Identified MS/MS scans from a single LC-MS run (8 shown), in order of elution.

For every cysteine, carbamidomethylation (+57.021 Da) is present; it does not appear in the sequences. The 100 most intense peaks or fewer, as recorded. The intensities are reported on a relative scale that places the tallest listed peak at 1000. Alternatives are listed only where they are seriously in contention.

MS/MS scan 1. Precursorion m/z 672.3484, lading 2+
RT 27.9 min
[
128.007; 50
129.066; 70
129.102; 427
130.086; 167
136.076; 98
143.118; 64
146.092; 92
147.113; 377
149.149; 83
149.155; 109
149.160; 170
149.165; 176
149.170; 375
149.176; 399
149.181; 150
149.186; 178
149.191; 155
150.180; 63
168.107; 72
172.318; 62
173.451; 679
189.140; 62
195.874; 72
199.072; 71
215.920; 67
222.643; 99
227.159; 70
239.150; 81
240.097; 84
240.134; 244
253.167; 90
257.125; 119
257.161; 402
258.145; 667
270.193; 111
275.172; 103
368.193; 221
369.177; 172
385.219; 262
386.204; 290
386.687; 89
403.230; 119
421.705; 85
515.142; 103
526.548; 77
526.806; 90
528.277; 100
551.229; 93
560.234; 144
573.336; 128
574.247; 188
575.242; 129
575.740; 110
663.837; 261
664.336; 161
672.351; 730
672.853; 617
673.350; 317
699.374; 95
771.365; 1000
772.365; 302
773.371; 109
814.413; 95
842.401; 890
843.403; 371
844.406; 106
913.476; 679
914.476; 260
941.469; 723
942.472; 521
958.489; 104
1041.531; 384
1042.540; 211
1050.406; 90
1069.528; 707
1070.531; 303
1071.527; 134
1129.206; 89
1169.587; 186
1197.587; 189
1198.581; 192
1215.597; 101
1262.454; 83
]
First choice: IREEQN(+0.98)AVQQK
Posterior probability: 98%
Chemical formula: C55H94N18O21; Monoisotopic mass: 1342.6841 Da; Error: -1.4 ppm; Matched intensity: 68%; Species: Fusobacterium nucleatum
Ions assigned: y1-H2O at 129.102 | y1-NH3 at 130.086 | y1 at 147.113 | b2-NH3 at 253.167 | int QQ at 257.125 | y2-H2O at 257.161 | y2-NH3 at 258.145 | b2 at 270.193 | y2 at 275.172 | y3-H2O at 385.219 | y3-NH3 at 386.204 | y3 at 403.230 | b7^2 at 421.705 | b4 at 528.277 | y5 at 573.336 | p-NH3^2 at 663.837 | p-NH3^2 13C at 664.336 | p^2 at 672.351 | p^2 13C at 672.853 | p^2 13C2 at 673.350 | b6 at 771.365 | b6 13C at 772.365 | b6 13C2 at 773.371 | b7 at 842.401 | b7 13C at 843.403 | b7 13C2 at 844.406 | a8 at 913.476 | a8 13C at 914.476 | b8 at 941.469 | b8 13C at 942.472 | a9 at 1041.531 | a9 13C at 1042.540 | b9 at 1069.528 | b9 13C at 1070.531 | b9 13C2 at 1071.527 | a10 at 1169.587 | b10 at 1197.587 | b10 13C at 1198.581

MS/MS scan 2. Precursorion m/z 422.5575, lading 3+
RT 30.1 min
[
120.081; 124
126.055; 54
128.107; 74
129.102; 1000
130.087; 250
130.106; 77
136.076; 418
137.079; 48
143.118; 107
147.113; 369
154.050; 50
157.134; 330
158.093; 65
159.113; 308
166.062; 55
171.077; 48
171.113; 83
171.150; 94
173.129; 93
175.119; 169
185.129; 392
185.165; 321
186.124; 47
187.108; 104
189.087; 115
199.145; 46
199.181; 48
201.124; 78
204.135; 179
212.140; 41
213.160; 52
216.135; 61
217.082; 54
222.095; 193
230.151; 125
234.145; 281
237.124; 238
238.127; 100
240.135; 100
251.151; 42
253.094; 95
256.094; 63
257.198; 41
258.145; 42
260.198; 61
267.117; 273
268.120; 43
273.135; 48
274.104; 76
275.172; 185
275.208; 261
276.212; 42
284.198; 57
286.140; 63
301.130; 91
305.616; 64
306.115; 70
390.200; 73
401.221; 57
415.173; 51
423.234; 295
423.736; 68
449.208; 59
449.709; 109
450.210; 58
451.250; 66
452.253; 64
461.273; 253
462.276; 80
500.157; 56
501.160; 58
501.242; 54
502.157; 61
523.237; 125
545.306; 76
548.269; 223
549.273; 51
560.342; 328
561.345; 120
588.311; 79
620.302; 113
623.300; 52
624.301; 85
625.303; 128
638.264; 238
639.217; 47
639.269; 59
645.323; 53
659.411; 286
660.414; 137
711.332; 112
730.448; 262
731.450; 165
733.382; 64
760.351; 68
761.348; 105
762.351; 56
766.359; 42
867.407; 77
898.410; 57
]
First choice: VISVTKN(+0.98)SSDSK
Posterior probability: 99%
Chemical formula: C52H92N14O22; Monoisotopic mass: 1264.6511 Da; Error: -0.3 ppm; Matched intensity: 23%; Species: Fusobacterium nucleatum
Ions assigned: y1-H2O at 129.102 | y1-NH3 at 130.087 | y1-H2O 13C at 130.106 | y1 at 147.113 | a2 at 185.165 | b2 at 213.160 | y2-H2O at 216.135 | y2 at 234.145 | y5 at 523.237 | y6 at 638.264 | y6 13C at 639.269 | y7 at 766.359 | y8 at 867.407

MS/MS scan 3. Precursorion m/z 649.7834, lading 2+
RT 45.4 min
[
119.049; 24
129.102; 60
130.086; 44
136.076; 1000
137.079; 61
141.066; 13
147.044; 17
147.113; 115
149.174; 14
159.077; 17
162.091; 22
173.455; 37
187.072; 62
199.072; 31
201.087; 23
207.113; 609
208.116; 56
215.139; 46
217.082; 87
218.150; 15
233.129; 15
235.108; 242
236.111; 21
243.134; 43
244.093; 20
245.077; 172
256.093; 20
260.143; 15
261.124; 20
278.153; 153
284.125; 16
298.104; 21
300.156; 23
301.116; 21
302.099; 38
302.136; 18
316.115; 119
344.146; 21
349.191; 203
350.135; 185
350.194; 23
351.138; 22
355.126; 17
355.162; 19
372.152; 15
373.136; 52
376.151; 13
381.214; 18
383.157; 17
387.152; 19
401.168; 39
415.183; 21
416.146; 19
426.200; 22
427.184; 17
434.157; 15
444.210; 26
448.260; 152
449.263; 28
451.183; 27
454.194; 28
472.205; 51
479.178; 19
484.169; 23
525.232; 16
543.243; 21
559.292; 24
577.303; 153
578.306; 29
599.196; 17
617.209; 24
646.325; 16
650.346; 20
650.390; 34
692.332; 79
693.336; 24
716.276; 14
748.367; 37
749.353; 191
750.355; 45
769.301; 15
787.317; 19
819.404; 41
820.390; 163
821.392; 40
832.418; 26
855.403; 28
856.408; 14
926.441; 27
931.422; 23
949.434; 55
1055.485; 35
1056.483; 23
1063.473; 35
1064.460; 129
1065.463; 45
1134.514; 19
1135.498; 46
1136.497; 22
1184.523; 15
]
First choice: YADEAGN(+0.98)EVAMK
Posterior probability: 99%
Chemical formula: C54H83N13O22S; Monoisotopic mass: 1297.5496 Da; Error: +2.0 ppm; Matched intensity: 81%; Species: Fusobacterium nucleatum
Ions assigned: y1-H2O at 129.102 | y1-NH3 at 130.086 | imm(Y) at 136.076 | imm(Y) 13C at 137.079 | y1 at 147.113 | int AD-CO at 159.077 | int AD at 187.072 | int EA at 201.087 | a2 at 207.113 | a2 13C at 208.116 | int DE-CO at 217.082 | b2 at 235.108 | b2 13C at 236.111 | int AGN(+0.98) at 244.093 | int DE at 245.077 | y2-H2O at 260.143 | y2-NH3 at 261.124 | y2 at 278.153 | int ADE-H2O at 298.104 | int EVA at 300.156 | int GN(+0.98)E at 302.099 | int ADE at 316.115 | int N(+0.98)EV at 344.146 | y3 at 349.191 | b3 at 350.135 | y3 13C at 350.194 | b3 13C at 351.138 | int DEAG at 373.136 | int ADEA at 387.152 | int GN(+0.98)EV at 401.168 | int N(+0.98)EVA at 415.183 | y4 at 448.260 | y4 13C at 449.263 | a4 at 451.183 | b4 at 479.178 | y5-H2O at 559.292 | y5 at 577.303 | y5 13C at 578.306 | y6 at 692.332 | y6 13C at 693.336 | y7 at 749.353 | y7 13C at 750.355 | y8 at 820.390 | y8 13C at 821.392 | y9-H2O at 931.422 | y9 at 949.434 | y10 at 1064.460 | y10 13C at 1065.463 | y11 at 1135.498 | y11 13C at 1136.497

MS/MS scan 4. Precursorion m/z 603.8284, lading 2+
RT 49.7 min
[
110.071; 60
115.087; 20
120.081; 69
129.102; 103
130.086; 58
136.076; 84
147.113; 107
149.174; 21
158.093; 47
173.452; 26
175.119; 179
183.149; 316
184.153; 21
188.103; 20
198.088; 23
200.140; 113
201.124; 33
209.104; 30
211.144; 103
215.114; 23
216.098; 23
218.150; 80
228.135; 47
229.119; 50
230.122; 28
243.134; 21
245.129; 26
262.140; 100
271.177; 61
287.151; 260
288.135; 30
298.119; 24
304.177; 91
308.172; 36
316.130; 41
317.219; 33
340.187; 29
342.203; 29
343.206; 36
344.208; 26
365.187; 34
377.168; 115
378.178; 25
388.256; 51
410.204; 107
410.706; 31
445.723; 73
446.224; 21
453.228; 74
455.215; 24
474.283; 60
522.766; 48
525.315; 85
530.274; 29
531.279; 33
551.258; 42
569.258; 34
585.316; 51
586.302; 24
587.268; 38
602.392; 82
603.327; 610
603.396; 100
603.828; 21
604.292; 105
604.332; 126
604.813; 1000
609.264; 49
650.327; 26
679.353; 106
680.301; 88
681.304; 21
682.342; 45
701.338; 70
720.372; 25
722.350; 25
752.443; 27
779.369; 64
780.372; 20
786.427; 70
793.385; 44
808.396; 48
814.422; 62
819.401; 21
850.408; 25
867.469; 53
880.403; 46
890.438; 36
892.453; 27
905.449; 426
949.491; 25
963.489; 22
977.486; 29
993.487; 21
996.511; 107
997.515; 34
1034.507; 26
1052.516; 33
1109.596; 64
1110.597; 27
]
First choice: PLEDNIHAVAK
Posterior probability: 99%
Chemical formula: C53H87N15O17; Monoisotopic mass: 1205.6404 Da; Error: +1.5 ppm; Matched intensity: 26%; Species: Fusobacterium nucleatum
Ions assigned: imm(H) at 110.071 | y1-H2O at 129.102 | y1-NH3 at 130.086 | y1 at 147.113 | a2 at 183.149 | a2 13C at 184.153 | y2-H2O at 200.140 | y2-NH3 at 201.124 | b2 at 211.144 | y2 at 218.150 | int HAV at 308.172 | y3 at 317.219 | b3 at 340.187 | y4 at 388.256 | b7^2 at 410.204 | b7^2 13C at 410.706 | b8^2 at 445.723 | b8^2 13C at 446.224 | b4 at 455.215 | y5 at 525.315 | b5 at 569.258 | p^2 at 603.828 | b6 at 682.342 | y7 at 752.443 | b7 at 819.401 | y8 at 867.469 | b8 at 890.438 | y9 at 996.511 | y9 13C at 997.515 | y10 at 1109.596 | y10 13C at 1110.597

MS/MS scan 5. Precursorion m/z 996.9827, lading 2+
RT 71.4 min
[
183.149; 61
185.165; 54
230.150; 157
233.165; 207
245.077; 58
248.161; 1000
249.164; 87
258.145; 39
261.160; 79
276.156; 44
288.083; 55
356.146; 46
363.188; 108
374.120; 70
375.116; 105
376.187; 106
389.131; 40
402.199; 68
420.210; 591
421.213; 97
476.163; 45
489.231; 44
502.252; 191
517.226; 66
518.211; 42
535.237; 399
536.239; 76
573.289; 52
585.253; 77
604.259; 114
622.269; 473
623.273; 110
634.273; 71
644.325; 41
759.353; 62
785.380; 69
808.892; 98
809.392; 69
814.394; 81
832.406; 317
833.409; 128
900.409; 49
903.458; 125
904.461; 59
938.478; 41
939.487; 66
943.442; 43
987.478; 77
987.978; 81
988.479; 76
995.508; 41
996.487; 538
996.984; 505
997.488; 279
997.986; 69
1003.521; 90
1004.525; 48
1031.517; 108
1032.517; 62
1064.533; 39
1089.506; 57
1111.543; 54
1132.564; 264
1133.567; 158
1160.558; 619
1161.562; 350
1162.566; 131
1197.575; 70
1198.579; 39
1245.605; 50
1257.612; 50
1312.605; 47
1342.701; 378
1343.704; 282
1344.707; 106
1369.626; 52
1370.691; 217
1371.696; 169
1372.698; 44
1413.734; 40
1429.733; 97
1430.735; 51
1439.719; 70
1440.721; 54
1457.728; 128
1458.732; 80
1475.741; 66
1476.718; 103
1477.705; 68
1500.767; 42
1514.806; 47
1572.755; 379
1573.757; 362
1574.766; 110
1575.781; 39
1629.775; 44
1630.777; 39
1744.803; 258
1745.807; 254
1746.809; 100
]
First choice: FLDEEIRGAEPISN(+0.98)GDTK via the M+1 peak
Posterior probability: 90%
Chemical formula: C85H134N22O33; Monoisotopic mass: 1990.9484 Da; Matched intensity: 88%; Species: Fusobacterium nucleatum
Ions assigned: y2-H2O at 230.150 | a2 at 233.165 | int DE at 245.077 | y2 at 248.161 | y2 13C at 249.164 | b2 at 261.160 | int N(+0.98)GD at 288.083 | y3 at 363.188 | int DEE at 374.120 | int SN(+0.98)GD at 375.116 | b3 at 376.187 | int N(+0.98)GDT at 389.131 | y4-H2O at 402.199 | y4 at 420.210 | y4 13C at 421.213 | y5-H2O at 517.226 | y5-NH3 at 518.211 | y5 at 535.237 | y5 13C at 536.239 | int PISN(+0.98)GD at 585.253 | y6-H2O at 604.259 | y6 at 622.269 | y6 13C at 623.273 | b5 at 634.273 | y15^2 at 808.892 | y15^2 13C at 809.392 | y8-H2O at 814.394 | y8 at 832.406 | y8 13C at 833.409 | b7 at 903.458 | b7 13C at 904.461 | p-H2O^2 at 987.478 | p-H2O^2 13C at 987.978 | p-H2O^2 13C2 at 988.479 | p^2 at 996.487 | p^2 13C at 996.984 | p^2 13C2 at 997.488 | p^2 13C3 at 997.986 | a9 at 1003.521 | a9 13C at 1004.525 | b9 at 1031.517 | b9 13C at 1032.517 | y11 at 1089.506 | a10 at 1132.564 | a10 13C at 1133.567 | b10 at 1160.558 | b10 13C at 1161.562 | b10 13C2 at 1162.566 | y12 at 1245.605 | b11 at 1257.612 | a12 at 1342.701 | a12 13C at 1343.704 | a12 13C2 at 1344.707 | b12 at 1370.691 | b12 13C at 1371.696 | b12 13C2 at 1372.698 | a13 at 1429.733 | a13 13C at 1430.735 | b13-H2O at 1439.719 | b13-H2O 13C at 1440.721 | b13 at 1457.728 | b13 13C at 1458.732 | b14 at 1572.755 | b14 13C at 1573.757 | b14 13C2 at 1574.766 | b14 13C3 at 1575.781 | b15 at 1629.775 | b15 13C at 1630.777 | b16 at 1744.803 | b16 13C at 1745.807 | b16 13C2 at 1746.809

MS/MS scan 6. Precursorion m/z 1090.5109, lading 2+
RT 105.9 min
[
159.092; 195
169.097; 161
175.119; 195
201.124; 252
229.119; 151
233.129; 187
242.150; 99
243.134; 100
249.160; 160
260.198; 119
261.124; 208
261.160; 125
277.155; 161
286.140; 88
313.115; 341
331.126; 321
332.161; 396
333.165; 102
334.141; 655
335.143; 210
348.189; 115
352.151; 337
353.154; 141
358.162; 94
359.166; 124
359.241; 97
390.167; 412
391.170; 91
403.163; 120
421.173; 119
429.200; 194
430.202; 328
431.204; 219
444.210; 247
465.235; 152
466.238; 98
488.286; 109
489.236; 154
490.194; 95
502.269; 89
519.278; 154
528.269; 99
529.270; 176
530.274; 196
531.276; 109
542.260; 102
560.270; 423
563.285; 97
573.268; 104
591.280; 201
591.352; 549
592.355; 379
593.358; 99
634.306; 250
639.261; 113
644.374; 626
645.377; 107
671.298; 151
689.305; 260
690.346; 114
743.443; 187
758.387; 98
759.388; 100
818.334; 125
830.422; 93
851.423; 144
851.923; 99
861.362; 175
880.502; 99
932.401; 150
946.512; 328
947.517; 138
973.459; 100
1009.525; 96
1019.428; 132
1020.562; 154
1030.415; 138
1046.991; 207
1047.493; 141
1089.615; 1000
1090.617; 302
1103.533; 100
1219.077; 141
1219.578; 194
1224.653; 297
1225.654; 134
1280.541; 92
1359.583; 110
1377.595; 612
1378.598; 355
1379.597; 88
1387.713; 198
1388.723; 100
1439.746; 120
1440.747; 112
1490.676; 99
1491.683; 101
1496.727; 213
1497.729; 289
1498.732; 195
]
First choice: N(+0.98)SQIFVLPGGFSAGDEPDGSGK
Posterior probability: 95%
Chemical formula: C95H142N24O35; Monoisotopic mass: 2179.0069 Da; Error: +0.1 ppm; Matched intensity: 23%; Species: Fusobacterium nucleatum
Ions assigned: b3-H2O at 313.115 | b3 at 331.126 | y4 at 348.189 | b4 at 444.210 | int QIFV at 488.286 | y6-H2O at 542.260 | y6 at 560.270 | a5 at 563.285 | b5-H2O at 573.268 | b5 at 591.280 | y7-H2O at 671.298 | y7 at 689.305 | b6 at 690.346 | y9 at 861.362 | y10 at 932.401 | y11 at 1019.428 | y14 at 1280.541 | y15-H2O at 1359.583 | y15 at 1377.595 | y15 13C at 1378.598 | y15 13C2 at 1379.597 | y16 at 1490.676 | y16 13C at 1491.683

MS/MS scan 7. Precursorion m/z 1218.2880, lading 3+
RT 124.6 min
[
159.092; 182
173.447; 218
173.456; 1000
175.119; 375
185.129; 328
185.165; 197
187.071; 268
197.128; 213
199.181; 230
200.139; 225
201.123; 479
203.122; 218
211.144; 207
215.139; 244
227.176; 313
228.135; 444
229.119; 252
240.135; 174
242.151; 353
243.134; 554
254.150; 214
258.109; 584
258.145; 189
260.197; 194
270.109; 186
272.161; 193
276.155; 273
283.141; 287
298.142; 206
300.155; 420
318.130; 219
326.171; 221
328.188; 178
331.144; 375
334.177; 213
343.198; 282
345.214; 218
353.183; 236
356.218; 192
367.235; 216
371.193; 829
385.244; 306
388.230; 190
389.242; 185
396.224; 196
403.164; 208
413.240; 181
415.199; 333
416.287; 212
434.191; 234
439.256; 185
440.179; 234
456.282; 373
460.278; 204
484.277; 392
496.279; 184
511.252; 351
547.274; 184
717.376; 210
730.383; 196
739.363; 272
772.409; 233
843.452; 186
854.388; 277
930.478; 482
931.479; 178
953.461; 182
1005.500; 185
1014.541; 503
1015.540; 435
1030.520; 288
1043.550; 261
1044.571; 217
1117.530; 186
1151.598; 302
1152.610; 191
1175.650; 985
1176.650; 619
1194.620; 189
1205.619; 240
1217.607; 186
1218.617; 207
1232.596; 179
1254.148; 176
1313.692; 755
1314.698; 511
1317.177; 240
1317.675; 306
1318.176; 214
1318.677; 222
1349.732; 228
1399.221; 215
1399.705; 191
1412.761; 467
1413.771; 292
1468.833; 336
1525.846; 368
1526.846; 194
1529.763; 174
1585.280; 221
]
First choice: IAGELLEEYGASFVISGEVLGQRPMSQNSQALEK via the M+2 peak
Posterior probability: 90%
Chemical formula: C159H256N42O54S; Monoisotopic mass: 3649.8298 Da; Matched intensity: 17%; Species: Fusobacterium nucleatum
Ions assigned: b2 at 185.129 | b3 at 242.151 | y2-H2O at 258.145 | y2 at 276.155 | a4 at 343.198 | b4-H2O at 353.183 | b4 at 371.193 | y3 at 389.242 | a5 at 456.282 | y4 at 460.278 | b5 at 484.277 | y10-H2O at 1117.530 | y11 at 1232.596 | y25^2 at 1317.177 | y25^2 13C at 1317.675 | y25^2 13C2 at 1318.176 | y25^2 13C3 at 1318.677

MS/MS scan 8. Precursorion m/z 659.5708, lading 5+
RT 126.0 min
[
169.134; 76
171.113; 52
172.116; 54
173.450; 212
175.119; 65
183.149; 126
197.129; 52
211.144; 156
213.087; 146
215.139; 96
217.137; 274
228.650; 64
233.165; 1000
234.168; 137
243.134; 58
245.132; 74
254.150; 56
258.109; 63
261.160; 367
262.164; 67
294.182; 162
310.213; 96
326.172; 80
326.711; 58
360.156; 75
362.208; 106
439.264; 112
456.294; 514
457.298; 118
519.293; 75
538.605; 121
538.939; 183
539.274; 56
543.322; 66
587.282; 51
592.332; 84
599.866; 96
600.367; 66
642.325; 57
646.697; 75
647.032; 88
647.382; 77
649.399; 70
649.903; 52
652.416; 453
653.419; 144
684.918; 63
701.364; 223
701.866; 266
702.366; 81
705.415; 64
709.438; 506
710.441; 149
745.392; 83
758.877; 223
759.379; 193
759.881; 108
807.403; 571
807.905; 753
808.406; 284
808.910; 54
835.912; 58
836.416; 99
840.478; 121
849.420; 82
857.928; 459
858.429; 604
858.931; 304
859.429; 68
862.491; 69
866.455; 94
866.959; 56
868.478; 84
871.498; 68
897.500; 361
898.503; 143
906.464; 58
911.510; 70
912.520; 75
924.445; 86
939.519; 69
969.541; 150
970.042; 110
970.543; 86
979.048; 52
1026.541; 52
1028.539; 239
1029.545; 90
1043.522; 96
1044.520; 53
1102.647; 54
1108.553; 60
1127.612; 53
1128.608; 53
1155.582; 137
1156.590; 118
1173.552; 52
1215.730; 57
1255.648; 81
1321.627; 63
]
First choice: KYNLKPLVEIVATGTGGVDPLVMGMGPVPAIR via the M+1 peak
Posterior probability: 90%
Chemical formula: C149H250N38O41S2; Monoisotopic mass: 3291.8087 Da; Matched intensity: 32%; Species: Fusobacterium nucleatum
Ions assigned: y1 at 175.119 | y4^2 at 228.650 | int GPV at 254.150 | int PVP at 294.182 | int PLV at 310.213 | int DPL at 326.172 | y6^2 at 326.711 | y4-NH3 at 439.264 | y4 at 456.294 | y4 13C at 457.298 | b4 at 519.293 | b9^2 at 543.322 | b10^2 at 599.866 | b10^2 13C at 600.367 | b11^2 at 649.399 | b11^2 13C at 649.903 | y6 at 652.416 | y6 13C at 653.419 | b12^2 at 684.918 | y7 at 709.438 | y7 13C at 710.441 | y8 at 840.478 | b17-H2O^2 at 862.491 | b17^2 at 871.498 | y9 at 897.500 | y9 13C at 898.503 | b18-NH3^2 at 912.520 | b19-H2O^2 at 969.541 | b19-H2O^2 13C at 970.042 | b19-H2O^2 13C2 at 970.543 | y10 at 1028.539 | y10 13C at 1029.545 | y11 at 1127.612 | y11 13C at 1128.608

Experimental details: Source organism: Fusobacterium nucleatum subsp. nucleatum ATCC 23726. Experimental condition: strain: ATCC 23726; material: cells; genome: NZ_CP028109.1. Proteolytic enzyme: trypsin. Note that the data were acquired on Orbitrap Fusion with HCD fragmentation.